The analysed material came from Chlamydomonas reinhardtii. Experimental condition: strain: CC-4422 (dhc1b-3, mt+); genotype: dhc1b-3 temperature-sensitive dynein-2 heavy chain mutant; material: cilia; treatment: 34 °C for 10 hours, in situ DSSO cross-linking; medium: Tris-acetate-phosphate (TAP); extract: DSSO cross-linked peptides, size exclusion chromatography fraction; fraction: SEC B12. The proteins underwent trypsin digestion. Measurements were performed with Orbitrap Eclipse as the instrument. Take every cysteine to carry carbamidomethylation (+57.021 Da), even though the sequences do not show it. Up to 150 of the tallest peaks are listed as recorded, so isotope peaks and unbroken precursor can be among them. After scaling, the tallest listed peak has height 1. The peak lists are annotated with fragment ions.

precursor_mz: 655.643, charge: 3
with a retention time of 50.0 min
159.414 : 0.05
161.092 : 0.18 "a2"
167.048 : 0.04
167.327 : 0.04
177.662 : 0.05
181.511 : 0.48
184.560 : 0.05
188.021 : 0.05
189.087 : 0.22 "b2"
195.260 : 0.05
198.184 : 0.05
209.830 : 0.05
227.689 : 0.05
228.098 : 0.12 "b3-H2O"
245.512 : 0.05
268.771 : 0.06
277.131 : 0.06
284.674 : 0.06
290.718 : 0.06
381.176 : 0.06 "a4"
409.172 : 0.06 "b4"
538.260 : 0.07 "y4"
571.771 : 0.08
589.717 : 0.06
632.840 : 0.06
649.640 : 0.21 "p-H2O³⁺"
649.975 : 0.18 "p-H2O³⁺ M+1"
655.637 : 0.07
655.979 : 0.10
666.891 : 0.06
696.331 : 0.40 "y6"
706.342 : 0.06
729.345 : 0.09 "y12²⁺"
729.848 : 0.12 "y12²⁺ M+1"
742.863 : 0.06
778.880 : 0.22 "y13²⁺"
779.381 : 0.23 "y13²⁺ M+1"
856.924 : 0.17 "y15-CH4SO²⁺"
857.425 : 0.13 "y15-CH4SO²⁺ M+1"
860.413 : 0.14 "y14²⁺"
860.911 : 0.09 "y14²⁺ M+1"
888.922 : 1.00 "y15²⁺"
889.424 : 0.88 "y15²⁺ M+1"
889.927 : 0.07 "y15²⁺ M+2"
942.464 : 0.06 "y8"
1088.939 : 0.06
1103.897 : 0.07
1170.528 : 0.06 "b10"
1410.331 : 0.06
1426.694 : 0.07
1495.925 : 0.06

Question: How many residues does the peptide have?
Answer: 17 residues.

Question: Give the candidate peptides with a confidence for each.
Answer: STGYVRPM(+15.99)DFVGTDTFR (prob. 0.99)

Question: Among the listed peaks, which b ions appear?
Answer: b2, b4 and b10.

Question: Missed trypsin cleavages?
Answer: None present.